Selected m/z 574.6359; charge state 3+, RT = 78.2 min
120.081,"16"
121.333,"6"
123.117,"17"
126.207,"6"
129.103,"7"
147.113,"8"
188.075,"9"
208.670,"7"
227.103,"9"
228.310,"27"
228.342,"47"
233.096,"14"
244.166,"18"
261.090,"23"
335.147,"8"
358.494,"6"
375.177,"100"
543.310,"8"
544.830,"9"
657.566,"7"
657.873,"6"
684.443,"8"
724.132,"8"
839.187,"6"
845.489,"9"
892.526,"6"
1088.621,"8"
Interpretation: MEFPEPVIHVAVEPK
Estimated confidence: 99%
Mass error: +0.0 ppm; Explained intensity: 29%; Cleavages seen: 7 of 14; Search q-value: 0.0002; Protein match: Elongation factor G (fusA, A0AAX2J1M0); Protein positions: 407-421; Neutral mass: 1720.886 Da; Residues the ladder does not order: M1-E2, P4-E5, P6-V7, I8-V10, A11-E13
Peak labels:
mz,ion
120.081,imm F
129.103,y1-18
147.113,y1
233.096,a2
244.166,y2
261.090,b2
543.310,y5
544.830,y10^2
657.873,y12^2
892.526,y8

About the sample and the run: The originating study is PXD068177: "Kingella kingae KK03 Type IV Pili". The sample was sourced from Kingella kingae PYKK081. Sample conditions: strain: KK03; genotype: wild type; material: purified type IV pili; medium: chocolate agar. Protease used: trypsin. Instrument for these spectra: Orbitrap Exploris 480.